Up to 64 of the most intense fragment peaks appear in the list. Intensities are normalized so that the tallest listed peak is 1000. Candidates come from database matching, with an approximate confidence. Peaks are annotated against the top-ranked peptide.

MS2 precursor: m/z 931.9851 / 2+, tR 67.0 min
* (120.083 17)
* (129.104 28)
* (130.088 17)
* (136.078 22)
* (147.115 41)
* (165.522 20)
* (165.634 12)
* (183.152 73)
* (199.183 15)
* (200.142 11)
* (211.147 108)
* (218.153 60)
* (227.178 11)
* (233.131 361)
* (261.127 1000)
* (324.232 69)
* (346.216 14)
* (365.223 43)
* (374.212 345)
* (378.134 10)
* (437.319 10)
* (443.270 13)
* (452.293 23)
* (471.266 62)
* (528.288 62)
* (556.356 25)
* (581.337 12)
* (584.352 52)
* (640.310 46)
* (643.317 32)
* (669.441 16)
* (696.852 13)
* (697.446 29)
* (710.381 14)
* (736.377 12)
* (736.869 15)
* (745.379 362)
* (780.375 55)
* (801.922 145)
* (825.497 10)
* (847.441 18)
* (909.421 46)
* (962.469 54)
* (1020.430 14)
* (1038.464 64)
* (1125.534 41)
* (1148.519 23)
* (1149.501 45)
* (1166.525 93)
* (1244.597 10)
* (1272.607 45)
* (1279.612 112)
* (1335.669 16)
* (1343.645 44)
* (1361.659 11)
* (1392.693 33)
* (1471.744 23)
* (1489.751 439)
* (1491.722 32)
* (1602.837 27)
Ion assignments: 147.12 (y1 +K), 218.15 (y2 +A), 365.22 (y3 +F), 528.29 (y4 +Y), 643.32 (y5 +D), 780.38 (y6 +H), 909.42 (y7 +E), 1038.46 (y8 +E), 1166.53 (y9 +Q), 1279.61 (y10 +I), 640.31 (y10++), 1392.69 (y11 +I), 696.85 (y11++), 1489.75 (y12 +P), 745.38 (y12++), 1602.84 (y13 +L), 801.92 (y13++), 261.13 (b2 +PY), 374.21 (b3 +L), 471.27 (b4 +P), 584.35 (b5 +I), 825.50 (b7 +IQ), 1335.67 (b11), 129.10 (y1-H2O), 130.09 (y1-NH3), 200.14 (y2-H2O), 1148.52 (y9-H2O), 1149.50 (y9-NH3), 1471.74 (y12-H2O), 736.38 (y12-H2O++), 736.87 (y12-NH3++), 233.13 (a2), 346.22 (a3), 443.27 (a4), 556.36 (a5), 183.15 (int. LP-CO), 199.18 (int. II-CO), 211.15 (int. LP), 227.18 (int. II), 324.23 (int. LPI), 437.32 (int. LPII), 452.29 (int. PIIQ), 581.34 (int. PIIQE), 710.38 (int. PIIQEE), 120.08 (imm F), 136.08 (imm Y)
Putative peptide: PYLPIIQEEHDYFAK
Probability correct: 99%
Modified residues: none
Elemental formula: C89H127N19O25
Theoretical neutral mass: 1861.9251 Da
Bonds covered: 13 of 14
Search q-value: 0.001
Taxon: Carnobacterium maltaromaticum
Precursor neutral mass: 1861.956 Da
Specificity: one end was not made by the enzyme
Residues the ladder does not order: P1-Y2

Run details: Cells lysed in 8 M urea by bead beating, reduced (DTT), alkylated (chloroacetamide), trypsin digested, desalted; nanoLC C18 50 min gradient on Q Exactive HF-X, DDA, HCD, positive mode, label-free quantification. Sample details: material: bacterial cells; medium: meat simulation medium; time: exponential growth phase. enzyme=trypsin. Precursors were fragmented using HCD; instrument: Q Exactive HF-X.